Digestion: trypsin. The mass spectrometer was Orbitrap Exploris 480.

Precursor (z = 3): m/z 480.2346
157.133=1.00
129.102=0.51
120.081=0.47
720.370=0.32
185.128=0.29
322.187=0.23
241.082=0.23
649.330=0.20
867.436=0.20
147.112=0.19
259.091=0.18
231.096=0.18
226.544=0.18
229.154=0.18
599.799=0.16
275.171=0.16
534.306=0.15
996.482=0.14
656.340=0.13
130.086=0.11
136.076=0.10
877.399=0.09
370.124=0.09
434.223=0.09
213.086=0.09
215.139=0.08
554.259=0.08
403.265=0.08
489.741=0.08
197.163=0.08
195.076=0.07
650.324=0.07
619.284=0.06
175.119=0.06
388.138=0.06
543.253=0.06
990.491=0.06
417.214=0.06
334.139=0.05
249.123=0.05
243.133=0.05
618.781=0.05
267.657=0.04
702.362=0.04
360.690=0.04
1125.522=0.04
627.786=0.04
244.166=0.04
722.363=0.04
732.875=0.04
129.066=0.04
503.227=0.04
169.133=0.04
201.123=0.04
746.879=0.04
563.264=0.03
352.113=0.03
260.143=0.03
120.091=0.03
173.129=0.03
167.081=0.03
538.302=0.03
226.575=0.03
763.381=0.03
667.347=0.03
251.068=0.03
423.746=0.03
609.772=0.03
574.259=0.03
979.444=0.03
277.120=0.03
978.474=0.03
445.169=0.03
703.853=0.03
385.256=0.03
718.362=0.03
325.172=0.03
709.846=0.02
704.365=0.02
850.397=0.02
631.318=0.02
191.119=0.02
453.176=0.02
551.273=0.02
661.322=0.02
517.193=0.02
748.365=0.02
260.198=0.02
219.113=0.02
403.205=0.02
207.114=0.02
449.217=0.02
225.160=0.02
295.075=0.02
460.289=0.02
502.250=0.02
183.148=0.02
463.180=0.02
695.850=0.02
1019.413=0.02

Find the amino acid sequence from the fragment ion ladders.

The neutral mass is 1437.682 Da for the 3+ precursor at m/z 480.2346.

y series, read from the C-terminus, starting from water plus a proton (19.018):
y1 147.112: +128.094 = K
y? 275.171: +128.059 = a gap (could be Q, or A + G, in either order)
y? 403.265: +128.094 = K
y? 534.306: +131.041 = M
y? 649.330: +115.024 = D
y? 720.370: +71.040 = A
y? 867.436: +147.066 = F
y? 996.482: +129.046 = E
y? 1125.522: +129.040 = E
End of the y ladder to MH+: 313.17 = an unresolved gap

Together the steps give <gap 313.17>EEFADMK<gap 128.059>K, with each open stretch written as its mass.

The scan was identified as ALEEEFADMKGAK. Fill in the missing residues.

313.17: ALE, 313.164 by calculation
128.059: GA, 128.059 by calculation
The whole peptide comes to 1437.681 Da, against 1437.682 measured.

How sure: 0.99
Peak labels:
ion	m/z
y1	147.11
y3	275.17
y4	403.27
y5	534.31
y5 2+	267.66
y6	649.33
y6 2+	325.17
y7	720.37
y7 2+	360.69
y8	867.44
y8 2+	434.22
y9	996.48
y10	1125.52
y10 2+	563.26
y11 2+	627.79
b2	185.13
y1-H2O	129.10
y1-NH3	130.09
y2-NH3	201.12
y4-H2O	385.26
y6-H2O	631.32
y7-H2O	702.36
y9-H2O	978.47
y9-H2O 2+	489.74
y10-H2O 2+	554.26
y11-H2O 2+	618.78
a2	157.13
int GA	129.07
int FA-CO	191.12
int LE-CO	215.14
int FA	219.11
int EE-CO	231.10
int EE-H2O	241.08
int LE	243.13
int EF-CO	249.12
int EE	259.09
int MK	260.14
int EF	277.12
int FAD	334.14
int EFAD	463.18
F immonium	120.08
y11-H2O 2+ iso1	619.28